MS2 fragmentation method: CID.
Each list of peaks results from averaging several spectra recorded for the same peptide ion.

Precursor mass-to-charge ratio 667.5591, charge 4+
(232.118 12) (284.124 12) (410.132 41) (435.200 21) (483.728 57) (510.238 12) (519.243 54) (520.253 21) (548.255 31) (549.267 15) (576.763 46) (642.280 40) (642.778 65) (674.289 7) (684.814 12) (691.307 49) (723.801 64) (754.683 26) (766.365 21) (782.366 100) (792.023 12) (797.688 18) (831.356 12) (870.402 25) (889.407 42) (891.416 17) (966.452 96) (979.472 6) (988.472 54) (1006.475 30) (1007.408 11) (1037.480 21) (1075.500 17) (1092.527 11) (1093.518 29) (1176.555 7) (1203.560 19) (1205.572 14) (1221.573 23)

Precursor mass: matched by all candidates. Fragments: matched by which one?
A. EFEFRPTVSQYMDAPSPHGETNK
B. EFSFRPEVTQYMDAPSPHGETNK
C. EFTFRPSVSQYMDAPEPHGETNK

Option A.

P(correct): 99%
Peak identities: internal-DAP (284.124); internal-YMD (410.132); y8++ (435.200); y9++ (483.728); y10-H2O++ (510.238); y10++ (519.243); y5 (548.255); y5 isotope (549.267); y11++ (576.763); y12++ (642.280); b5-H2O (691.307); y13++ (723.801); y20+++ (754.683); y7 (782.366); y21+++ (797.688); y15++ (831.356); b7-H2O (889.407); y9 (966.452); b8-H2O (988.472); b8 (1006.475); y10 (1037.480); b9-H2O (1075.500); b9 (1093.518); b10-H2O (1203.560); b10 (1221.573)